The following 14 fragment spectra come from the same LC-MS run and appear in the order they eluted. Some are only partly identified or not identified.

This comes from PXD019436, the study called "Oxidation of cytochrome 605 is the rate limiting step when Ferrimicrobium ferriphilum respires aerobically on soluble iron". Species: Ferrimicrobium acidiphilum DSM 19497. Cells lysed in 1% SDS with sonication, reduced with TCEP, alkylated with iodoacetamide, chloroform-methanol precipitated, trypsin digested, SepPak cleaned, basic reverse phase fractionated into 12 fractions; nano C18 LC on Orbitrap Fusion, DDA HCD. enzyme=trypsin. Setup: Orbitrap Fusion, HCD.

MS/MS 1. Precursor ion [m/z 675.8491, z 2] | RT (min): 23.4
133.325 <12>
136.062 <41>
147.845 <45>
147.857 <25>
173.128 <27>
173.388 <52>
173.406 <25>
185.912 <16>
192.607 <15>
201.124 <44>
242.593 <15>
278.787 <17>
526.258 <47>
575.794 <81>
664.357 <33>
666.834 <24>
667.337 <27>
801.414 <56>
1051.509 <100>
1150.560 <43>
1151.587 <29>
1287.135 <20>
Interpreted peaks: y6 at 664.357, y7 +H at 801.414, y9 +SY at 1051.509, y9²⁺ at 526.258, y10²⁺ +V at 575.794, b2 +SL at 201.124, a2 at 173.128, parent-NH3²⁺ at 667.337
Candidate: SLVSYHLSSTEK
Estimated confidence: 90%
Other contenders: none found
Elemental formula: C59H95N15O21
Explained intensity: 52%
Protein: NADH-quinone oxidoreductase subunit L (nuoL, A0A0D8FYQ5)
Species: Ferrimicrobium acidiphilum
Observed mass: 1349.684 Da

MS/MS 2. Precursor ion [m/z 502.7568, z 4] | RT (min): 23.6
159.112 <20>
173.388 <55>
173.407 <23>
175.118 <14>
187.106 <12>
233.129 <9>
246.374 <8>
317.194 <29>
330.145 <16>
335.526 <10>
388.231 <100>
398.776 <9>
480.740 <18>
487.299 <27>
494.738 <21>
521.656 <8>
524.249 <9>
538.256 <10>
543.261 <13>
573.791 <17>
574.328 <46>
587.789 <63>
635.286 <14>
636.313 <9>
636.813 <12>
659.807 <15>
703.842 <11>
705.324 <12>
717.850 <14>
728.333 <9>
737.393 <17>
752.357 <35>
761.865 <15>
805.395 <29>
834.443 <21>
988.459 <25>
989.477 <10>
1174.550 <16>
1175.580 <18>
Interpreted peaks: y1 +R at 175.118, y3 +AA at 317.194, y4 +A at 388.231, y5 +V at 487.299, y6 +S at 574.328, y7 +Y at 737.393, y8 +P at 834.443, b2 +VS at 187.106, b10 at 1174.550, b10²⁺ at 587.789, b11²⁺ +P at 636.313, b12²⁺ +Y at 717.850, b13-H2O²⁺ at 752.357, a2 at 159.112, b11²⁺ M+1 at 636.813
Candidate: VSPQLHHDPYPYSVAAAR
Estimated confidence: 90%
Other contenders: none found
Elemental formula: C91H134N26O26
Explained intensity: 53%
Protein: Bacterial extracellular solute-binding protein (FEAC_15970, A0A0D8FTR0)
Species: Ferrimicrobium acidiphilum
Observed mass: 2006.998 Da

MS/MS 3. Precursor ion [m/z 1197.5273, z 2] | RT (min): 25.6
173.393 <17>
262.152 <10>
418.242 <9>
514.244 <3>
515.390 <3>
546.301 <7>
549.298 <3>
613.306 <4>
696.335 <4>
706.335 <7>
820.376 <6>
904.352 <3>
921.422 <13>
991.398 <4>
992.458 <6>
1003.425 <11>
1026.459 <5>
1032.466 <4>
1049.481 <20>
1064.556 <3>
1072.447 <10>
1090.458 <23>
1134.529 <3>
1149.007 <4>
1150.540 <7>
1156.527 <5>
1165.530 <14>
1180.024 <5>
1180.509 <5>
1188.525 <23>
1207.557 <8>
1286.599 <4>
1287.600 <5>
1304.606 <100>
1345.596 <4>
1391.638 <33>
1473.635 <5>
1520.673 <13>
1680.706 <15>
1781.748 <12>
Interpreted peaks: y2 +SR at 262.152, y4 +GV at 418.242, y6 +GA at 546.301, y7 +C[Carbamidomethyl] at 706.335, y8 +N at 820.376, y9 +T at 921.422, y10 +A at 992.458, y11 +G at 1049.481, y12 +T at 1150.540, y13 +G at 1207.557, y14 +P at 1304.606, y15 +S at 1391.638, y16 +E at 1520.673, y17 +C[Carbamidomethyl] at 1680.706, y18 +T at 1781.748, b6 at 613.306, b9 +TC[Carbamidomethyl]E at 1003.425, b10 +S at 1090.458, b13 +PGT at 1345.596, b15 +GA at 1473.635, y11-NH3 at 1032.466, y14-H2O at 1286.599, b7-H2O at 696.335, b10-CH4SO at 1026.459, b10-H2O at 1072.447, parent-CH4SO²⁺ at 1165.530, parent-H2O²⁺ at 1188.525, y14-H2O M+1 at 1287.600
Candidate: LVN[Ammonia-loss]GVM[Oxidation]TC[Carbamidomethyl]ESPGTGATNC[Carbamidomethyl]GAGVSR
Estimated confidence: 70%
Other contenders: something else (30%)
Observed mass: 2393.040 Da

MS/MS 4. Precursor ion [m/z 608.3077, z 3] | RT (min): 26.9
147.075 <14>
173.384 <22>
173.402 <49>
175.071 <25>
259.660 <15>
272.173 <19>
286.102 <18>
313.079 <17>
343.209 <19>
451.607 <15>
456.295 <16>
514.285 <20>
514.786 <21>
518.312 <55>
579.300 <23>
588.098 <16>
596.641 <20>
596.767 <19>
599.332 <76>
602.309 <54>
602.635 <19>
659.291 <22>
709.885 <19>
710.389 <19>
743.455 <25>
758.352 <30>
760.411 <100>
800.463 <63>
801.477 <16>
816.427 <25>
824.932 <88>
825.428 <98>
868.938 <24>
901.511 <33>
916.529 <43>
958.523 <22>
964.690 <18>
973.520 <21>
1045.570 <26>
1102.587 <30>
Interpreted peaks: y4 at 518.312, y4²⁺ at 259.660, y8 at 916.529, y12²⁺ at 709.885, y13²⁺ +T at 760.411, y14²⁺ +E at 824.932, y15³⁺ +S at 579.300, b2 +SS at 175.071, b11²⁺ at 596.767, b3-H2O at 286.102, a2 at 147.075, parent-H2O³⁺ at 602.309, parent-NH3³⁺ at 602.635, y12²⁺ M+1 at 710.389, y14²⁺ M+1 at 825.428
Candidate: SSETEVHHGVQ[Deamidated]IPVFR
Estimated confidence: 85%
Other contenders: something else (15%)
Elemental formula: C80H123N23O26
Explained intensity: 48%
Protein: Phospho-2-dehydro-3-deoxyheptonate aldolase (aroH1, A0A0D8FY20)
Species: Ferrimicrobium acidiphilum
Observed mass: 1821.901 Da

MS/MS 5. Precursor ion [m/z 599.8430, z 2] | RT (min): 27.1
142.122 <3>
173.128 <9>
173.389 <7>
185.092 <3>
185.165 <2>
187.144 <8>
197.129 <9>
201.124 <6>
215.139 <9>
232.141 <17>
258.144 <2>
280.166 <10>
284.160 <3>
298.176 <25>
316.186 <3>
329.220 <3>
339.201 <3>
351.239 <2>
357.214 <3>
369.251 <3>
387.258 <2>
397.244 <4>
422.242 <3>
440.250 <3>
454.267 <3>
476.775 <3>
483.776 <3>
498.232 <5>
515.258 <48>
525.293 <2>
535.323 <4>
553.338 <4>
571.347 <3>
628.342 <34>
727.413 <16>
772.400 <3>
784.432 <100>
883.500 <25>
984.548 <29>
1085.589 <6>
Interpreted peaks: y2 +GR at 232.141, y5 +PAD at 515.258, y6 +I at 628.342, y7 +V at 727.413, y8 +G at 784.432, y9 +V at 883.500, y10 +T at 984.548, y11 +T at 1085.589, b2 +IT at 215.139, b3 +T at 316.186, b6 +VGV at 571.347, y5-NH3 at 498.232, y10-H2O²⁺ at 483.776, b2-H2O at 197.129, b3-H2O at 298.176, b4-H2O at 397.244, b5-H2O at 454.267, b6-H2O at 553.338, a2 at 187.144, int(TV-CO) at 173.128, int(TV) at 201.124, int(TVG) at 258.144, int(TVGV) at 357.214, int(VGVI) at 369.251
Candidate: ITTVGVIPADGR
Estimated confidence: 99%
Other contenders: none found
Elemental formula: C52H91N15O17
Explained intensity: 87%
Protein: Cytochrome c-type biogenesis protein CcmF (ccmF, A0A0D8FSX0)
Species: Ferrimicrobium acidiphilum
Observed mass: 1197.671 Da

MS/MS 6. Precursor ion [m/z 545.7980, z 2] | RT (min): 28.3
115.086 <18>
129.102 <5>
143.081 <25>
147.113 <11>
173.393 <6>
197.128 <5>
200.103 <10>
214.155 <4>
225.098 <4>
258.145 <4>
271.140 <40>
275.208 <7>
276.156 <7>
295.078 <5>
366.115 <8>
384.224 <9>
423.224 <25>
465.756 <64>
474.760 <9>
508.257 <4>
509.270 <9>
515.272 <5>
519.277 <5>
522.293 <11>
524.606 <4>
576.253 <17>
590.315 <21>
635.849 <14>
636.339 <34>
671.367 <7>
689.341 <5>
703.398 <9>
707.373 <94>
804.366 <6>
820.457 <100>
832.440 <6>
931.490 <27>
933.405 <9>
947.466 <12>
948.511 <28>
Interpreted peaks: y1 +K at 147.113, y2 +Q[Deamidated] at 276.156, y3 +F at 423.224, y4 +V at 522.293, y5 +N at 636.339, y6 +A at 707.373, y7 +L at 820.457, y8 +Q at 948.511, y8²⁺ at 474.760, b2 +AA at 143.081, b3 +Q at 271.140, b4 +L at 384.224, y1-H2O at 129.102, y2-H2O at 258.145, y8-NH3 at 931.490, a2 at 115.086, int(AQ) at 200.103
Candidate: AAQLANVFQ[Deamidated]K
Estimated confidence: 99%
Other contenders: none found
Elemental formula: C49H79N13O15
Explained intensity: 66%
Protein: Membrane transport protein mmpL8 (mmpL8, A0A0D8FY34)
Species: Ferrimicrobium acidiphilum
Observed mass: 1089.581 Da

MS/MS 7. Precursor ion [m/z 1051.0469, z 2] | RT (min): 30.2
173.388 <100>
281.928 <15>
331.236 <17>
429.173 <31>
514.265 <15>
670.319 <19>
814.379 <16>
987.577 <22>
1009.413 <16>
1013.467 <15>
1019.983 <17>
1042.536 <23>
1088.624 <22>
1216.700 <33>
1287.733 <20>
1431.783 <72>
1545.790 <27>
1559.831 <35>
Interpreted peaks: y3 +IAK at 331.236, y10 at 987.577, y11 +T at 1088.624, y12 +Q at 1216.700, y13 +A at 1287.733, y15 +GS at 1431.783, y16 +Q at 1559.831, b4 at 429.173, b6 +LQ at 670.319, b8 +GS at 814.379, b10 +AQ at 1013.467, parent-NH3²⁺ at 1042.536
Candidate: [Carbamidomethyl]-GAQDLQGSAQTSSANLAIIAK
Estimated confidence: 35%
Other contenders: something else (65%)
Observed mass: 2100.079 Da

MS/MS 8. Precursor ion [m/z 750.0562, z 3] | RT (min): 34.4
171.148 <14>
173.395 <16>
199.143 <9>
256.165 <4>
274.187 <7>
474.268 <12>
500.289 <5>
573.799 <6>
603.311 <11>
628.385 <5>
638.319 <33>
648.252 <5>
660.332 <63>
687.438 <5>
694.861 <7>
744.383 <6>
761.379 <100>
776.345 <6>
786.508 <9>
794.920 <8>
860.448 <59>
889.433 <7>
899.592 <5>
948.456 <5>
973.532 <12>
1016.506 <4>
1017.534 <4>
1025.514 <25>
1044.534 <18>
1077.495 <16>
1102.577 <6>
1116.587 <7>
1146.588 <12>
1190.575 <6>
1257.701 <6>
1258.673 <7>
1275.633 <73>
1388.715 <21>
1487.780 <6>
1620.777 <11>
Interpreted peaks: y2 +VR at 274.187, y4 +AE at 474.268, y5 +E at 603.311, y6 +G at 660.332, y7 +T at 761.379, y8 +V at 860.448, y9 +I at 973.532, y10 +E at 1102.577, y14 at 1620.777, y18²⁺ at 1025.514, b2 +VV at 199.143, b3 +G at 256.165, b5 +ML at 500.289, b6 +K at 628.385, b10 at 1146.588, b10²⁺ at 573.799, b11 +E at 1275.633, b11²⁺ at 638.319, b12 +I at 1388.715, b12²⁺ at 694.861, b13 +V at 1487.780, b14²⁺ +T at 794.920, y18-H2O²⁺ at 1016.506, a2 at 171.148, int(PEYEE) at 648.252
Candidate: VVGMLKPEYEEIVTGEAEVR
Estimated confidence: 99%
Other contenders: none found
Elemental formula: C99H162N24O33S
Explained intensity: 81%
Protein: Translation initiation factor IF-2 (infB, A0A0D8FYI4)
Species: Ferrimicrobium acidiphilum
Observed mass: 2247.147 Da

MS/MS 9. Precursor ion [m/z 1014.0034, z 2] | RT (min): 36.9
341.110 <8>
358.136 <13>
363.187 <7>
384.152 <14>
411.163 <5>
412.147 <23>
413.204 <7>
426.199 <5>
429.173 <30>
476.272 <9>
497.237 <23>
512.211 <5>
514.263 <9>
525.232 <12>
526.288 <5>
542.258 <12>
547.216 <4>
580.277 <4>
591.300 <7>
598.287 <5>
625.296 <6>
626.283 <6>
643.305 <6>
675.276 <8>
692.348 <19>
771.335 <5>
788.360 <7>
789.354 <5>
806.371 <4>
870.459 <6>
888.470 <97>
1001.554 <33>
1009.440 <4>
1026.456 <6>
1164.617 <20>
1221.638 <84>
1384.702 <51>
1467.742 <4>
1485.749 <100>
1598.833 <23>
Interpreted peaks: y3 +SQ[Deamidated]K at 363.187, y4 +L at 476.272, y5 +D at 591.300, y6 +T at 692.348, y8 +PV at 888.470, y9 +L at 1001.554, y10 +Y at 1164.617, y11 +G at 1221.638, y12 +Y at 1384.702, y13 +T at 1485.749, y14 +I at 1598.833, b4 at 358.136, b5 +A at 429.173, b6 +I at 542.258, b7 +T at 643.305, b8 +Y at 806.371, b10 +GY at 1026.456, y8-H2O at 870.459, y13-H2O at 1467.742, b4-NH3 at 341.110, b5-H2O at 411.163, b5-NH3 at 412.147, b6-NH3 at 525.232, b7-H2O at 625.296, b7-NH3 at 626.283, b8-H2O at 788.360, a6 at 514.263, int(PVTD) at 413.204, int(YGYL) at 497.237, int(PVTDL) at 526.288
Candidate: AGN[Deamidated]NAITYGYLPVTDLSQ[Deamidated]K
Estimated confidence: 75%
Other contenders: AGNN[Deamidated]AITYGYLPVTDLSQ[Deamidated]K (20%)
Protein: Periplasmic oligopeptide-binding protein (oppA, A0A0D8FXN5)
Species: Ferrimicrobium acidiphilum
Observed mass: 2025.992 Da

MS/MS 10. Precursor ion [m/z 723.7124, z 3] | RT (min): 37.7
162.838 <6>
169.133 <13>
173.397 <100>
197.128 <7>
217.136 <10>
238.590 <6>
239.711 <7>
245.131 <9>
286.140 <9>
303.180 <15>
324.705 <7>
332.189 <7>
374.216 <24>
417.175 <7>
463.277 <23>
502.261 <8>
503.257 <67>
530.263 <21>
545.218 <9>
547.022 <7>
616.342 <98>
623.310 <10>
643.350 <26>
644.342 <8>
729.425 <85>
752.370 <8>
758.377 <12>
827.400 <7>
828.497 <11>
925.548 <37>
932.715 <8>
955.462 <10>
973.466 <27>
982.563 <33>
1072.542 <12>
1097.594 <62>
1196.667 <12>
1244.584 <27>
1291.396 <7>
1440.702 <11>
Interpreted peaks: y3 +GAR at 303.180, y4 +A at 374.216, y5 +E at 503.257, y6 +I at 616.342, y7 +L at 729.425, y8 +V at 828.497, y9 +P at 925.548, y9²⁺ at 463.277, y10 +G at 982.563, y11 +D at 1097.594, y12 +V at 1196.667, b2 +IM at 245.131, b5 +GEV at 530.263, b6 +I at 643.350, b7 +D at 758.377, b9 +SQ at 973.466, b10 +V at 1072.542, b12 +DG at 1244.584, b14 +PV at 1440.702, b8-H2O at 827.400, b9-H2O at 955.462, a2 at 217.136, int(PV-CO) at 169.133, int(PV) at 197.128, int(GEV) at 286.140
Candidate: IMGEVIDSQVDGPVLIEAGAR
Estimated confidence: 99%
Other contenders: none found
Elemental formula: C93H157N25O32S
Explained intensity: 76%
Protein: Glucose-1-phosphate thymidylyltransferase (rmlA, A0A0D8FY68)
Species: Ferrimicrobium acidiphilum
Observed mass: 2168.115 Da

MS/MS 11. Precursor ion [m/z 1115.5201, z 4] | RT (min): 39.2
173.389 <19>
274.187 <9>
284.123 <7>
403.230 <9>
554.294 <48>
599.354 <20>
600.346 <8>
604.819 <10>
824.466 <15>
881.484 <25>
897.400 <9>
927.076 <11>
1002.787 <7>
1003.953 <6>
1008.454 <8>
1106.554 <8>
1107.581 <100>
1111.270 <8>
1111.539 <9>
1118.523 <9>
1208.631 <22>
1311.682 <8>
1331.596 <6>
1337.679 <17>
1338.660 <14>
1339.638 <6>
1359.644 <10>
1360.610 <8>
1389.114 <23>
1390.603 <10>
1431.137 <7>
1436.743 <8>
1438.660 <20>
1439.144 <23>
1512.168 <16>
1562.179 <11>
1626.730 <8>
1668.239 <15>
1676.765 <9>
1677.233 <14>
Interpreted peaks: y2 +VR at 274.187, y3 +E at 403.230, y5 +PV at 599.354, y7 +PQ at 824.466, y8 +G at 881.484, y10 +PE at 1107.581, y10²⁺ at 554.294, y11 +T at 1208.631, y11²⁺ at 604.819, y12 +E at 1337.679, y13 +V at 1436.743, b17²⁺ at 1003.953, b25²⁺ at 1389.114, b26²⁺ +V at 1438.660, b27²⁺ +M[Oxidation] at 1512.168, b27³⁺ at 1008.454, b30²⁺ +VET at 1676.765, b30-NH3²⁺ at 1668.239, parent-NH3⁴⁺ at 1111.270, int(PEG) at 284.123
Candidate: VDVGW[Oxidation]SEAPEAHHWELFLQDNDGGAVM[Oxidation]VETPEGPQPVEVR
Estimated confidence: 15%
Other contenders: VDVGWSEAPEAHHW[Oxidation]ELFLQDNDGGAVM[Oxidation]VETPEGPQPVEVR (15%); something else (70%)
Observed mass: 4458.051 Da

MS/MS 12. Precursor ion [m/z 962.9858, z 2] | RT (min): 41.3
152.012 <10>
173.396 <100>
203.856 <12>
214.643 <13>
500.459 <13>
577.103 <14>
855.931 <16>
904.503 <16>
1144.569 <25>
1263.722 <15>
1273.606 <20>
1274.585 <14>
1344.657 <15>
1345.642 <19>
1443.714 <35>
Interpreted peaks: y11 at 1144.569, y12 +E at 1273.606, y13 +A at 1344.657, y14 +V at 1443.714, y17²⁺ +PAV at 855.931
Candidate: DVPAVVAEGSIVATSFHPE
Estimated confidence: 90%
Other contenders: none found
Elemental formula: C86H133N21O29
Explained intensity: 33%
Protein: Pyridoxal 5'-phosphate synthase subunit PdxT (pdxT, A0A0D8FXA7)
Species: Ferrimicrobium acidiphilum
Observed mass: 1923.957 Da

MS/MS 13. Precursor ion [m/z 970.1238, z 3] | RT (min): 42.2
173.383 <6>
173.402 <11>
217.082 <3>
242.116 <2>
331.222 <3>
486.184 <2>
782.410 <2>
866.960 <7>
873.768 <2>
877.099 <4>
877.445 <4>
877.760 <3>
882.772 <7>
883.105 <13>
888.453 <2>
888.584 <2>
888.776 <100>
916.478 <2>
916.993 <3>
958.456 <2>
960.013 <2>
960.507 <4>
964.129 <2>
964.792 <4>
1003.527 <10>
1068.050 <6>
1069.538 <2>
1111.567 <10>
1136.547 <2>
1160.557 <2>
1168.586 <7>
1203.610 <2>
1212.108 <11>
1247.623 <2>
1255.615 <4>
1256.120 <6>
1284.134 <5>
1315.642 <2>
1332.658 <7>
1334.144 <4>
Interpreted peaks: y2 +RR at 331.222, y15²⁺ at 866.960, y17²⁺ +SV at 960.013, y18²⁺ +S at 1003.527, y19²⁺ +E at 1068.050, y20²⁺ +S at 1111.567, y21²⁺ +N at 1168.586, y22²⁺ +S at 1212.108, y23²⁺ +S at 1255.615, y24²⁺ +G at 1284.134, y25²⁺ +P at 1332.658, y25³⁺ at 888.776, b5 at 486.184, a2 at 217.082, parent-H2O³⁺ at 964.129, int(PGS) at 242.116, y17²⁺ M+1 at 960.507, y23²⁺ M+1 at 1256.120
Candidate: DEPGSSNSESSVGLVLSEVFAENQDRR
Estimated confidence: 90%
Other contenders: none found
Elemental formula: C119H190N36O49
Explained intensity: 70%
Protein: Ribonuclease J 1 (rnjA, A0A0D8FVU2)
Species: Ferrimicrobium acidiphilum
Observed mass: 2907.350 Da

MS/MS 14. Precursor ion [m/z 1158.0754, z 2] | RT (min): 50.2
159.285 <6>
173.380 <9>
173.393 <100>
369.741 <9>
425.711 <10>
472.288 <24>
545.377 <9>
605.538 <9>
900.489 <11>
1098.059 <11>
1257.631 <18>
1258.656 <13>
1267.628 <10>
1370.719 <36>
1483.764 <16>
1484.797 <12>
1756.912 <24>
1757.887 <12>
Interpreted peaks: y4 at 472.288, y8 at 900.489, y11 +DEI at 1257.631, y12 +L at 1370.719, y16 at 1756.912
Candidate: MADQISDAILDEILAQ[Deamidated]DPISR
Estimated confidence: 85%
Other contenders: something else (15%)
Elemental formula: C98H163N25O37S
Explained intensity: 34%
Protein: S-adenosylmethionine synthase (metK, A0A0D8FST6)
Species: Ferrimicrobium acidiphilum
Observed mass: 2314.136 Da